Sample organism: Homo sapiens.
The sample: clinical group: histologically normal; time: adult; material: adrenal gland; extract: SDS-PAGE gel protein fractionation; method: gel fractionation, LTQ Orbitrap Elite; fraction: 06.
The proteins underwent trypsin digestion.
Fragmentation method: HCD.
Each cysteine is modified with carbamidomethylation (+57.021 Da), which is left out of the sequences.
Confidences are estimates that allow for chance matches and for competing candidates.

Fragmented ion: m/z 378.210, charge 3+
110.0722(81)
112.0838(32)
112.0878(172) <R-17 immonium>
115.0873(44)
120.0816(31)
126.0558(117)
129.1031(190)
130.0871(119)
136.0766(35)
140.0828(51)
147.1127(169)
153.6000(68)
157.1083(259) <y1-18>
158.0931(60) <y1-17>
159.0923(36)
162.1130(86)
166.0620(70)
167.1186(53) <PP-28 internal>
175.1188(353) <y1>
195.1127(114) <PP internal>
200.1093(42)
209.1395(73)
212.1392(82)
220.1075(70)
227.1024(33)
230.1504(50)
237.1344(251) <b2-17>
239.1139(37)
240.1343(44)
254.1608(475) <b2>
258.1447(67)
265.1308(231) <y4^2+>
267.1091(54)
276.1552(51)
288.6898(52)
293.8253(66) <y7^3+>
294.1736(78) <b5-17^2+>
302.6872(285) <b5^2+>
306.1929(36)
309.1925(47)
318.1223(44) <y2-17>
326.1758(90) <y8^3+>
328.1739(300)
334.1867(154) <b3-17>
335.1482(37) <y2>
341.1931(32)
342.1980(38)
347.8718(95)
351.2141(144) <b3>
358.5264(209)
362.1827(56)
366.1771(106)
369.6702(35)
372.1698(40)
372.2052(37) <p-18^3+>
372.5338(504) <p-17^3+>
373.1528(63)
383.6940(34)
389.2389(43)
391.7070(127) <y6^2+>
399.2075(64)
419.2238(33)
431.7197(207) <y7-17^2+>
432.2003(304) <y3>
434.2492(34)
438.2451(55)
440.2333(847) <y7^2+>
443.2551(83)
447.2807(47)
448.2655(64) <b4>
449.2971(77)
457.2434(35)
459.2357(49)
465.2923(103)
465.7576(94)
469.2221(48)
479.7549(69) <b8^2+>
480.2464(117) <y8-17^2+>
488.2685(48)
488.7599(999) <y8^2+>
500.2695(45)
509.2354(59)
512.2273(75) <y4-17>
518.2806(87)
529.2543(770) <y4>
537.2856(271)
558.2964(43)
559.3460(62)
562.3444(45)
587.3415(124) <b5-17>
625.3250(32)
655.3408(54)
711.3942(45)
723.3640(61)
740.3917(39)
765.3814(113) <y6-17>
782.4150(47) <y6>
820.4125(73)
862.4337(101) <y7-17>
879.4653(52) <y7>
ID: RPPPRPPCR (99%)
Calculated monoisotopic mass: 1131.6084 Da
Matched intensity: 62%
From protein: von Willebrand factor A domain-containing protein 5B2 (VWA5B2, Q8N398)
Residues: 1022-1030
Organism: Homo sapiens
Order not fixed by the main ion series: none